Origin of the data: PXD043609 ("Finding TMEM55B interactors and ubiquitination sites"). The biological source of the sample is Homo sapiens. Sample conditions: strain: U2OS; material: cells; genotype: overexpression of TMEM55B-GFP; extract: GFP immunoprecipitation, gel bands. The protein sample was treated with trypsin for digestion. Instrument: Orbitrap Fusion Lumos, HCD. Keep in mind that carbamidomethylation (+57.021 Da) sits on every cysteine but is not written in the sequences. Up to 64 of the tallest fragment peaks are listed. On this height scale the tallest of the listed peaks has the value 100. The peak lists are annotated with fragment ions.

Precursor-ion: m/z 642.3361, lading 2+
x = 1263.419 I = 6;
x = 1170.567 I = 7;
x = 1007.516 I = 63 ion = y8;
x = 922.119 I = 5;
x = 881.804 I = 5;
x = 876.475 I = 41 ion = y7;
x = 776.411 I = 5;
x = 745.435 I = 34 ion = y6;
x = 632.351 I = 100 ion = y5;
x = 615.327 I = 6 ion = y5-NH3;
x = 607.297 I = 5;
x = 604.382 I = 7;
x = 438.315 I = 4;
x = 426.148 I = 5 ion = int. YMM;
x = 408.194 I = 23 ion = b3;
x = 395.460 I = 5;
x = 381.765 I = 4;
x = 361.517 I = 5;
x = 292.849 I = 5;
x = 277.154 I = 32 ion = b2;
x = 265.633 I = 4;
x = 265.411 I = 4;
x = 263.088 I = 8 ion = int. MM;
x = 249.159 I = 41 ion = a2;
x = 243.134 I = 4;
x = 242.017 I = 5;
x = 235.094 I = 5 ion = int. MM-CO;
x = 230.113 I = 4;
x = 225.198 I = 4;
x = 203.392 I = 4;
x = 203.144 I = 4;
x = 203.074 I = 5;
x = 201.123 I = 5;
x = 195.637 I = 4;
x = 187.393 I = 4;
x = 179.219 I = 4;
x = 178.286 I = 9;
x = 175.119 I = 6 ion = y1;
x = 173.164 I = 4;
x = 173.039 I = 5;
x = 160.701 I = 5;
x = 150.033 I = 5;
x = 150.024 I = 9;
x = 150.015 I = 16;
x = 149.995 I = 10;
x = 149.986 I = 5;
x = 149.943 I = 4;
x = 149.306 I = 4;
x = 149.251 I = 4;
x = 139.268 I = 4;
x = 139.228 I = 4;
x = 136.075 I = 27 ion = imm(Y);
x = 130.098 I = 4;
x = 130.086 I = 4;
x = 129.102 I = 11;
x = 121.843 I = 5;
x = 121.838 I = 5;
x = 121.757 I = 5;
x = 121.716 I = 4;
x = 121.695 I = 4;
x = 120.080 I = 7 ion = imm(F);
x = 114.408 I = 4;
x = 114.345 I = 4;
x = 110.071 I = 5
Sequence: LYMMLPVFNR (prob. 0.99)
Mods: none
Molecular formula: C60H94N14O13S2
Calculated mass: 1282.6566 Da
Explained intensity: 61%
From protein: WD repeat and FYVE domain-containing protein 3 (WDFY3, Q8IZQ1)
Protein positions: 51-60
Protein's organism: Homo sapiens
Neutral mass: 1282.658 Da
Residues the ladder does not order: L1-Y2, P6-N9